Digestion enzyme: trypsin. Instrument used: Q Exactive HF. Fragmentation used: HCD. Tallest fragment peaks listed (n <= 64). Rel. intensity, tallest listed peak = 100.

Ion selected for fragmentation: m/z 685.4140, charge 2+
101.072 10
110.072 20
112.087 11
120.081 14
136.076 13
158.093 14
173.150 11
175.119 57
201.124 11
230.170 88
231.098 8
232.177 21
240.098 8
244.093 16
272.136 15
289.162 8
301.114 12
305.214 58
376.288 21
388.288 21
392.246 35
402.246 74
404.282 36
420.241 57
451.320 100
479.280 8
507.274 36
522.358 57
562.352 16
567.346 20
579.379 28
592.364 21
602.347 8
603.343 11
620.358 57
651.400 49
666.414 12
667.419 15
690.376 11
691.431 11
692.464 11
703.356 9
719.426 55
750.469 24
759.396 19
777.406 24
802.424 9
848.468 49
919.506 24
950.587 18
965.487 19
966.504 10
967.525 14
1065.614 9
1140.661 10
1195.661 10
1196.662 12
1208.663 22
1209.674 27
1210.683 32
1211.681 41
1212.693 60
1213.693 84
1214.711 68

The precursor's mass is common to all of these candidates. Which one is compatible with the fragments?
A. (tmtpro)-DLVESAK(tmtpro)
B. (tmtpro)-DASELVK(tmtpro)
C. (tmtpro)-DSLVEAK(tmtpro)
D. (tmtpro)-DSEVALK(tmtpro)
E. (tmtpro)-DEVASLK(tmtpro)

Answer: C

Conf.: strong, 95%
Assignments: 451.320: y1, 522.358: y2, 651.400: y3, 750.469: y4, 950.587: y6, 420.241: b1, 507.274: b2, 620.358: b3, 719.426: b4, 848.468: b5, 919.506: b6, 602.347: b3-18, 392.246: a1, 479.280: a2, 592.364: a3, 691.431: a4, 305.214: cleaved tag
Probable second peptide in the scan: (tmtpro)-SPNSSITEQDIQK(tmtpro) [z=3] - 579.379: y2, 603.343: b3, 690.376: b4, 692.464: y3, 777.406: b5